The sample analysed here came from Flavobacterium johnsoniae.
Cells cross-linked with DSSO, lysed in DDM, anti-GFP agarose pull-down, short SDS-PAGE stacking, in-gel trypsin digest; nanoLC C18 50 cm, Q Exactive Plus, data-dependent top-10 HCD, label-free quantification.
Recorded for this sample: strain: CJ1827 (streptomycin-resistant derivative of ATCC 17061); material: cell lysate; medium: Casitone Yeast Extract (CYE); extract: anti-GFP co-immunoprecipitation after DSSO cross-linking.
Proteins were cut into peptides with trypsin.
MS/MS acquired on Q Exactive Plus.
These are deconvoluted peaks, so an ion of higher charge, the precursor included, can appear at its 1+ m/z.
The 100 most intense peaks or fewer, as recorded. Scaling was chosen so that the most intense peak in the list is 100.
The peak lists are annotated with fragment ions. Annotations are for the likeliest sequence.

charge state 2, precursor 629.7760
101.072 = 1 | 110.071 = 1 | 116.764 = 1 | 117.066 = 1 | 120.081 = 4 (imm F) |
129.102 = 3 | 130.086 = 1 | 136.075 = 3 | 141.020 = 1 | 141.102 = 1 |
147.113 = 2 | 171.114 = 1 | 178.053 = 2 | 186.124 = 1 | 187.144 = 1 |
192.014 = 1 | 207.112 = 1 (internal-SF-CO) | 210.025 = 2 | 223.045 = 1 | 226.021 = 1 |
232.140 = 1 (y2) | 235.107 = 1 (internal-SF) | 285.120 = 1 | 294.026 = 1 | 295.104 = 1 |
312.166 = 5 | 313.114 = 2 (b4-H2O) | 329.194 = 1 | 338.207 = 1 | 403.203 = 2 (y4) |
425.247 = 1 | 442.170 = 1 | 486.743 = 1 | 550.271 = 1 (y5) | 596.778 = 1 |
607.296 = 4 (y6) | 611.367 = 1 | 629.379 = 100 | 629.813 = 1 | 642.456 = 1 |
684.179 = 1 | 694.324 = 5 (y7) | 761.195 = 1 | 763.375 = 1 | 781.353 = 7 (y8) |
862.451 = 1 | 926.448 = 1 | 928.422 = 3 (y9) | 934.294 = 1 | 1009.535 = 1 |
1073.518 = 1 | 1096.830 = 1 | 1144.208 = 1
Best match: EGGSFSSGFGNGR (99%)
Formula: C52H75N17O20 | Error: +0.0 ppm | Matched intensity: 17% | Source protein: TonB-dependent Receptor Plug Domain (SAMN05444388_10978, A0A1M5S0F2) | Position in protein: 241-253 | Residues whose order the peaks leave open: E1-S4, G10-N11, G12-R13